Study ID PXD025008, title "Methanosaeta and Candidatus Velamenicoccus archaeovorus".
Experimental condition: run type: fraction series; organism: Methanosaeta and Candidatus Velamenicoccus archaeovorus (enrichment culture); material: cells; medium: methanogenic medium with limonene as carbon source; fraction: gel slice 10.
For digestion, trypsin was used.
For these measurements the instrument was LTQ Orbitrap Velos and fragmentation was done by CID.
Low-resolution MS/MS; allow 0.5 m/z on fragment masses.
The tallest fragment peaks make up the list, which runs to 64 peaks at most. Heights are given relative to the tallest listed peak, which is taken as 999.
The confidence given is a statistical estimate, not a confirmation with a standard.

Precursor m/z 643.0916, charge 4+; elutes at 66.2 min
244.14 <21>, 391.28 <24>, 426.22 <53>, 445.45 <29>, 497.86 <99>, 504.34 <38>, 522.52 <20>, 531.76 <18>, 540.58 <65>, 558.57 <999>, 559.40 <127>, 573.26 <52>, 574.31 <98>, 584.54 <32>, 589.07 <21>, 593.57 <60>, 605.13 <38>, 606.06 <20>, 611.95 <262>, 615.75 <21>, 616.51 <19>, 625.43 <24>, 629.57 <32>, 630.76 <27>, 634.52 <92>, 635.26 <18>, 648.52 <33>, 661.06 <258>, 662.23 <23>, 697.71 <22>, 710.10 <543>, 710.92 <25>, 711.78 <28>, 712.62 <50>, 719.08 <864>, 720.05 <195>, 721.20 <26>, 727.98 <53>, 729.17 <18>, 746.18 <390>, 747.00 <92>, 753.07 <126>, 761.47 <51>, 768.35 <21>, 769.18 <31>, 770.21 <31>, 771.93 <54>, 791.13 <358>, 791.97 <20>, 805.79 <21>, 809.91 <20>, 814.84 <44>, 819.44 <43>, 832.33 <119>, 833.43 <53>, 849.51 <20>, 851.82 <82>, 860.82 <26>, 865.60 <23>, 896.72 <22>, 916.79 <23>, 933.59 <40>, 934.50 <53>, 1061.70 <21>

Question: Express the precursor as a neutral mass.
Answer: 2568.337 Da = 4 × (m/z − 1.00728).

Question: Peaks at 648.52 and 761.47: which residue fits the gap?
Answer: A residue mass of 113.08, that of leucine or isoleucine (L/I), matches the observed gap of 112.95.

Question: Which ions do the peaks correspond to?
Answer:
mz,ion
497.86,y12+++
558.57,y9++
573.26,b6-NH3
574.31,y14+++
611.95,y15+++
648.52,y5
661.06,y16+++
710.10,y17+++
719.08,b13-H2O++
727.98,b13++
746.18,y12++
753.07,y18+++
761.47,y6
791.13,y20+++
851.82,y14-H2O++ or y14-NH3++
934.50,b9-NH3

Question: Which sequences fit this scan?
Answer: QAGGEFFLTKPYDPEKLNFVLR
Certainty: 99%
Not ruled out: none found

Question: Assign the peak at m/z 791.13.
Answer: m/z 791.13 is due to y20+++, that is, the last 20 residues (GGEFFLTKPYDPEKLNFVLR), charge 3+.

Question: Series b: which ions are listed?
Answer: b13.

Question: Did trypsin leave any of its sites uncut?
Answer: Missed sites: 1, after K16.